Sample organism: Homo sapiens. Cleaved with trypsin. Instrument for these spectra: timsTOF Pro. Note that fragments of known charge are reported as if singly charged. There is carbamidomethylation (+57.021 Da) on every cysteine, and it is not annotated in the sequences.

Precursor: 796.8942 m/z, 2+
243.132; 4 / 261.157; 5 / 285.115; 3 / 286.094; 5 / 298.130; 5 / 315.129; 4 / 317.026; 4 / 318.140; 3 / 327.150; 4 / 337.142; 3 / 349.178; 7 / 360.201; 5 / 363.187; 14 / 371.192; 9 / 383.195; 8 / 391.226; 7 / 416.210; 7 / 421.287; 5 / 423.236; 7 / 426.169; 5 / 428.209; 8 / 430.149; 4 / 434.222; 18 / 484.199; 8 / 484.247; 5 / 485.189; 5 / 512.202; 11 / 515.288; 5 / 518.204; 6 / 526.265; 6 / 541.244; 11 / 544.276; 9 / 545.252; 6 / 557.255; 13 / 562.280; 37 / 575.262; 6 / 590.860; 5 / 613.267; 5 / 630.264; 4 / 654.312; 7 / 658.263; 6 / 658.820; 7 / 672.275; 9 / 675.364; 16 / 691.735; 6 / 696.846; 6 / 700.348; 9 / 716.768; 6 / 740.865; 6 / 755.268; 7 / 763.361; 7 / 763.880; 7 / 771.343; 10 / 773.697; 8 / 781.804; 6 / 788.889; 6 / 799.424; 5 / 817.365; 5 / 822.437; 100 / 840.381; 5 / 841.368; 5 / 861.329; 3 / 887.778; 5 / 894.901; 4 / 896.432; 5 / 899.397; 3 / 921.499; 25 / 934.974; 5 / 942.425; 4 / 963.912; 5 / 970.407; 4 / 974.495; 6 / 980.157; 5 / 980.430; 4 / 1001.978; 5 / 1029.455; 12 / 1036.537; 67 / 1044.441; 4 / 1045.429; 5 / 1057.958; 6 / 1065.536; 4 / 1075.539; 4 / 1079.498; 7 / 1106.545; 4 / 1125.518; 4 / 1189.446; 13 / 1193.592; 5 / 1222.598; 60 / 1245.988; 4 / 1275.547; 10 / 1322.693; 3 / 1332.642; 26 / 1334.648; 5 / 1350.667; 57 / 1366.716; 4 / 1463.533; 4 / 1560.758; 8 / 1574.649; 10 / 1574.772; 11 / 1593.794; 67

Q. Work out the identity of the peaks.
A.
ion	m/z
y3	363.187
y4	434.222
y5	562.280
y6	675.364
y7	822.437
y8	921.499
y9	1036.537
y11	1222.598
y12	1350.667
b2	243.132
b3	371.192
b4	428.209
b5	557.255
b6	672.275
b7	771.343
y4-18	416.210
y5-18	544.276
y5-17	545.252
y12-18	1332.642
int FL	261.157
int EQG	315.129

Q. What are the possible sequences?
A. LEQGEN[+0.9840]VFLQATDK
Estimated confidence: high